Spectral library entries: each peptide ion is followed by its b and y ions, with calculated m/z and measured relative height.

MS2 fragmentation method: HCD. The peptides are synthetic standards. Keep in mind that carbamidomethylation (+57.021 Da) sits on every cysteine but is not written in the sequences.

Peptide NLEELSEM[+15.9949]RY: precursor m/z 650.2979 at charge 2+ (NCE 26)
182.081 5 y1
228.134 74 b2
338.182 7 y2
357.177 39 b3
407.692 3 y6²⁺
472.213 1 y7²⁺
485.218 15 y3
486.219 35 b4
536.734 6 y8²⁺
559.761 5 b9²⁺
593.276 7 y9²⁺
599.304 11 b5
614.260 21 y4
686.336 3 b6
701.292 85 y5
814.376 50 y6
815.378 12 b7
943.419 66 y7
1072.462 100 y8
1118.515 1 b9

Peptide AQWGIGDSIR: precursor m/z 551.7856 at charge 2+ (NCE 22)
175.119 2 y1
200.103 82 b2
375.235 4 y3
386.182 14 b3
443.204 11 b4
452.238 38 y8²⁺
490.262 4 y4
516.267 6 y9²⁺
547.283 46 y5
556.288 12 b5
613.309 1 b6
660.367 11 y6
717.389 47 y7
903.468 100 y8

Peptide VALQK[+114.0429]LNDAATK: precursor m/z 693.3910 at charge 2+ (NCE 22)
147.113 8 y1
171.113 10 b2
248.160 11 y2
284.197 9 b3
319.198 9 y3
390.235 12 y4
412.255 11 b4
487.767 2 y8²⁺
505.262 8 y5
551.796 31 y9²⁺
608.338 100 y10²⁺
619.305 27 y6
643.857 22 y11²⁺
654.393 19 b5
732.389 37 y7
767.477 15 b6
881.520 3 b7
974.527 32 y8
996.547 9 b8
1067.584 5 b9
1102.585 14 y9
1138.621 9 b10
1215.669 6 y10
1239.669 6 b11

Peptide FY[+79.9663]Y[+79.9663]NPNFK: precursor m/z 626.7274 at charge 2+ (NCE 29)
147.113 46 y1
294.181 41 y2
391.105 73 b2
408.224 4 y3
505.277 93 y4
619.320 18 y5
634.135 37 b3
748.178 46 b4
862.349 100 y6
959.274 12 b6
1105.379 69 y7
1106.342 17 b7

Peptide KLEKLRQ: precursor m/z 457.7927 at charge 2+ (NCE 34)
147.076 7 y1
242.186 7 b2
303.178 2 y2
371.229 2 b3
384.758 2 b6²⁺
416.262 5 y3
499.324 1 b4
673.399 100 y5
786.483 51 y6

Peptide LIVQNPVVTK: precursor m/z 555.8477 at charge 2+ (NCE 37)
147.113 21 y1
227.175 100 b2
248.160 40 y2
272.179 5 y5²⁺
326.244 7 b3
347.229 40 y3
446.297 6 y4
454.302 2 b4
543.350 84 y5
568.345 4 b5
657.393 44 y6
665.398 2 b6
764.466 1 b7
785.452 21 y7
884.520 45 y8
997.604 3 y9

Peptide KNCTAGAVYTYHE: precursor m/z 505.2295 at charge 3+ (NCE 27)
148.060 14 y1
243.145 2 b2
252.615 2 b4²⁺
275.119 2 y4²⁺
285.119 38 y2
288.134 3 b5²⁺
316.645 7 b6²⁺
352.163 14 b7²⁺
356.650 21 y5²⁺
401.697 3 b8²⁺
403.176 3 b3
406.185 7 y6²⁺
448.183 22 y3
504.223 6 b4
549.230 46 y4
575.261 6 b5
632.282 35 b6
703.319 100 b7
712.294 96 y5
802.388 27 b8
811.362 16 y6
882.399 2 y7
939.421 6 y8
965.451 2 b9

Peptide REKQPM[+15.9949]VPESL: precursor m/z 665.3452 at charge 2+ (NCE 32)
132.102 4 y1
219.134 15 y2
286.151 4 b2
320.182 1 b5²⁺
348.177 4 y3
393.700 11 b6²⁺
414.246 8 b3
443.234 31 b7²⁺
445.229 100 y4
491.761 9 b8²⁺
542.305 47 b4
544.298 10 y5
556.282 24 b9²⁺
599.798 14 b10²⁺
639.357 4 b5
786.393 13 b6
788.386 15 y7
885.461 82 b7
1111.556 6 b9